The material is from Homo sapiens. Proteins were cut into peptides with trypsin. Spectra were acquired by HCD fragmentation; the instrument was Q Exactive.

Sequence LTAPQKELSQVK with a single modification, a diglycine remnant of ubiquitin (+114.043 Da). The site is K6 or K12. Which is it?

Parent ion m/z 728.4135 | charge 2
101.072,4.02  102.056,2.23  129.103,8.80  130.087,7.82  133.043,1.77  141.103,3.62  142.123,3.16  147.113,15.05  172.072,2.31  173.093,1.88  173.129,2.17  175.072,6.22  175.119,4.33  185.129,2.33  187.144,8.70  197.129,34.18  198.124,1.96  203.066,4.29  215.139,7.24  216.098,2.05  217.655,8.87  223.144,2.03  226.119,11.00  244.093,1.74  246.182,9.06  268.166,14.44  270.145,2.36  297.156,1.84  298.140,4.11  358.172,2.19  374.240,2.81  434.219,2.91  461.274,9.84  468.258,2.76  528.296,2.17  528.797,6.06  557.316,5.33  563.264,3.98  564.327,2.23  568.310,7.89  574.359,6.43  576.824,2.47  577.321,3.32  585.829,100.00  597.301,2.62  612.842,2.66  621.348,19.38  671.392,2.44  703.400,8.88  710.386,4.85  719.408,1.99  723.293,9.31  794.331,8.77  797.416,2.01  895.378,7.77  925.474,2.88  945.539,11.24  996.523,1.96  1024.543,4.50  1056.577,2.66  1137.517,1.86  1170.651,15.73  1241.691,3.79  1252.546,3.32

Assigned site K6: LTAPQK(+114.04)ELSQVK. Looking at y1+ at 147.113, y2+ at 246.182 and y4+ at 461.274, the match is with K6, not with K12.

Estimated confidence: 0.99
Annotation:
mz,ion
101.072,Imm-Q
102.056,Imm-E
129.103,y1-H2O+
130.087,y1-NH3+
147.113,y1+
173.093,int. TA
187.144,a2+
197.129,b2-H2O+
198.124,int. PQ-CO
215.139,b2+
216.098,int. SQ
226.119,int. PQ
246.182,y2+
268.166,b3-H2O+
270.145,int. TAP
297.156,int. APQ
374.240,y3+
461.274,y4+
468.258,int. PQK(+114.04)
528.296,y8-H2O++
574.359,y5+
576.824,y9-H2O++
577.321,y9-NH3++
585.829,y9++
597.301,int. PQK(+114.04)E
621.348,y10++
703.400,y6+
710.386,int. PQK(+114.04)EL
719.408,precursor-H2O++
797.416,int. PQK(+114.04)ELS
945.539,y7+
1056.577,y8-NH3+
1170.651,y9+
1241.691,y10+